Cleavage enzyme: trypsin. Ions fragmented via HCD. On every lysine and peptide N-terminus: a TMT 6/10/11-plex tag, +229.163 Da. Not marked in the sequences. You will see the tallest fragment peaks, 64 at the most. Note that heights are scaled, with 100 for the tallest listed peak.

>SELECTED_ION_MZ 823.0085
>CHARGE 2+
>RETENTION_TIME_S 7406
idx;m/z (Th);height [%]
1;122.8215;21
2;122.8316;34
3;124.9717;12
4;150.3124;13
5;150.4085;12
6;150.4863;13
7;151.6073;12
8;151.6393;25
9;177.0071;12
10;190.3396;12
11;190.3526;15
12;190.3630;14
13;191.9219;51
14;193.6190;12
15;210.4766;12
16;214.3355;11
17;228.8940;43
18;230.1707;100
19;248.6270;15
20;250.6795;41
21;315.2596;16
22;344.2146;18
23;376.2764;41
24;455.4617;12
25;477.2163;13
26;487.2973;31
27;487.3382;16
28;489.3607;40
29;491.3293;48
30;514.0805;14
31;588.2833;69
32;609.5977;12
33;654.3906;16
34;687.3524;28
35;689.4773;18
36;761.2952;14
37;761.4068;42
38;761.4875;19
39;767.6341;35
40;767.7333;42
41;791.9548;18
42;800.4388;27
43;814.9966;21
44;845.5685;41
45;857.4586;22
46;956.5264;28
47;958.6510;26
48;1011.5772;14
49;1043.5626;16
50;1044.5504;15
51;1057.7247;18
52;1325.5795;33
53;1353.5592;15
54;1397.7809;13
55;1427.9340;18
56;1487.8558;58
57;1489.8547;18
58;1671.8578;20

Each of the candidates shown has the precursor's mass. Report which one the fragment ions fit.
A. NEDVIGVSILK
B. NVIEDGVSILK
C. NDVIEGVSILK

A (NEDVIGVSILK). Matched b and y ions per candidate: 13 for A, 9 for B and 9 for C.

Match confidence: strong, 90%
Matched peaks: 230.1707: tag ion, 344.2146: b1, 376.2764: y1, 489.3607: y2, 588.2833: b3, 687.3524: b4, 689.4773: y4, 800.4388: b5, 845.5685: y6, 857.4586: b6, 956.5264: b7, 958.6510: y7, 1043.5626: b8, 1057.7247: y8